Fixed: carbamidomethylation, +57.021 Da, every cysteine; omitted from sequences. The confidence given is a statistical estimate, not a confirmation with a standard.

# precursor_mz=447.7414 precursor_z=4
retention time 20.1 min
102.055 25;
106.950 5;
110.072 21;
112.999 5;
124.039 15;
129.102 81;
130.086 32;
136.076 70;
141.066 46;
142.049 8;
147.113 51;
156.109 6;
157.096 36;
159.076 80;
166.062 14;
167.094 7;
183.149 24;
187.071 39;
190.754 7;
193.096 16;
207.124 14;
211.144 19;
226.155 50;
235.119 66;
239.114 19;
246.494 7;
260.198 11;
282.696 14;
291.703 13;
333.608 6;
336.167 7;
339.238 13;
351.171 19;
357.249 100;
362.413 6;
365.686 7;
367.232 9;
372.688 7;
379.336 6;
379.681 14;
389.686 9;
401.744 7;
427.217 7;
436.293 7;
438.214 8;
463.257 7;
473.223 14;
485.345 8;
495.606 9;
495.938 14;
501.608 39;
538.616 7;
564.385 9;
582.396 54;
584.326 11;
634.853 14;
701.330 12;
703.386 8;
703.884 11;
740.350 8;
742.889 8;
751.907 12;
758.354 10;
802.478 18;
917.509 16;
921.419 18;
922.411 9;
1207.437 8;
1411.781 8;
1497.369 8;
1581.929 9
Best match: VGEPHTHLDGYPKPLK (confidence 99%)
Chemical formula: C82H126N22O23
Monoisotopic mass: 1786.9366 Da
Precursor error: -0.1 ppm
Share of listed intensity explained: 74%
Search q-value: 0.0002
Protein: Hemopexin (hpxa, A0A1S3PQV6)
Taxon: Salmo salar
Observed mass: 1786.936 Da
Residues the ladder does not order: V1-G2, G10-Y11
Fragment matches: y1 = 147.11 | y2 = 260.20 | y3 = 357.25 | y4 = 485.35 | y5 = 582.40 | y5++ = 291.70 | y7 = 802.48 | y7++ = 401.74 | y8 = 917.51 | y10++ = 584.33 | y11++ = 634.85 | y12++ = 703.39 | y13++ = 751.91 | y13+++ = 501.61 | b2 = 157.10 | b7 = 758.35 | b7++ = 379.68 | y1-NH3 = 130.09 | y3-H2O = 339.24 | b7-H2O = 740.35 | b8-H2O++ = 427.22 | a2 = 129.10 | int GE-CO = 159.08 | int PL-CO = 183.15 | int GE = 187.07 | int PH-CO = 207.12 | int PL = 211.14 | int PK = 226.16 | int PH = 235.12 | int HT = 239.11 | int PHT = 336.17 | int PKPL = 436.29 | int PHTH = 473.22 | immonium E = 102.06 | immonium H = 110.07 | immonium Y = 136.08 | y12++ isotope = 703.88

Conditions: The material is from Salmo salar. Serum diluted in Tris/SDS buffer, reduced with DTT, FASP clean-up, iodoacetamide alkylation, trypsin digestion, C18 StageTip desalting; 60 min C18 nanoLC gradient, Q Exactive data-dependent top-12 HCD, label-free. Conditions of this sample: material: blood serum. The proteins underwent trypsin digestion. Tandem mass spectra were obtained on Q Exactive by means of HCD fragmentation.